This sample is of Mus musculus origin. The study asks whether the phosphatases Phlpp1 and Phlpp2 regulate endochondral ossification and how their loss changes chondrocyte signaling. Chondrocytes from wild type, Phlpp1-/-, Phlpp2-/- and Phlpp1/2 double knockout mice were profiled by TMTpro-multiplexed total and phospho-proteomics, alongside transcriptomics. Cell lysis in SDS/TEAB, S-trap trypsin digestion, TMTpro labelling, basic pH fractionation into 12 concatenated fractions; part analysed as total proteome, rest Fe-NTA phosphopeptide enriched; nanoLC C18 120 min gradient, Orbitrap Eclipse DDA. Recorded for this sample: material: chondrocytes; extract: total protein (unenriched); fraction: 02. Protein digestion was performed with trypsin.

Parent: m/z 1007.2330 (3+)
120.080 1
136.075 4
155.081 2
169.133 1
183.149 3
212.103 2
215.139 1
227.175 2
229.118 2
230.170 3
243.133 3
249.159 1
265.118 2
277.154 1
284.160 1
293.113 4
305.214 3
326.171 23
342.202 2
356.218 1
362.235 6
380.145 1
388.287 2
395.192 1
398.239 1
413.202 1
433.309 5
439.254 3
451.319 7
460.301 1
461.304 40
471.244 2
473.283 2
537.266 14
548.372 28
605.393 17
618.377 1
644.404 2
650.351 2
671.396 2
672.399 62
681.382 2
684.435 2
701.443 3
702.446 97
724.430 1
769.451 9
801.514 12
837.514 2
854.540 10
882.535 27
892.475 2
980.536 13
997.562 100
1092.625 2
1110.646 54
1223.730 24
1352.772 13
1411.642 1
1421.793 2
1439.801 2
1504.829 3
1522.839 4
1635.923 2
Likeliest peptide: [TMTpro]-GVPNPIDLLESTLYESSVVPGPK[TMTpro]
ID confidence: high
PTMs: a TMTpro tag on the N-terminus and a TMTpro tag on K23
Chemical formula: C125[13C]14H225N27[15N]4O42
Precursor error: -0.1 ppm
Source protein: Transient receptor potential cation channel subfamily V member 4 (Trpv4, Q9EPK8)
Protein positions: 78-100
Taxon: Mus musculus
Order not fixed by the main ion series: P3-N4, T12-V18
Explained peaks:
120.080 1 ?
136.075 4 Imm-Y
155.081 2 internal PG
169.133 1 ?
183.149 3 ?
212.103 2 internal PN
215.139 1 internal TL
227.175 2 internal LL
229.118 2 internal ID
230.170 3 ?
243.133 3 internal LE
249.159 1 internal LY-28
265.118 2 internal YE-28
277.154 1 internal LY
284.160 1 ?
293.113 4 internal YE
305.214 3 cleaved tag
326.171 23 internal PID
342.202 2 internal IDL
356.218 1 internal LLE
362.235 6 b1
380.145 1 internal YES
388.287 2 ?
395.192 1 ?
398.239 1 ?
413.202 1 ?
433.309 5 a2
439.254 3 internal PIDL
451.319 7 y1
460.301 1 ?
461.304 40 b2
471.244 2 internal DLLE
473.283 2 ?
537.266 14 internal PNPID
548.372 28 y2
605.393 17 y3
618.377 1 ?
644.404 2 a4
650.351 2 internal PNPIDL
671.396 2 ?
672.399 62 b4
681.382 2 internal PIDLLE
684.435 2 y4-18
701.443 3 ?
702.446 97 y4
724.430 1 ?
769.451 9 b5
801.514 12 y5
837.514 2 ?
854.540 10 a6
882.535 27 b6
892.475 2 ?
980.536 13 b7-17
997.562 100 b7
1092.625 2 ?
1110.646 54 b8
1223.730 24 b9
1352.772 13 b10
1411.642 1 ?
1421.793 2 b11-18
1439.801 2 b11
1504.829 3 ?
1522.839 4 b12-18
1635.923 2 b13-18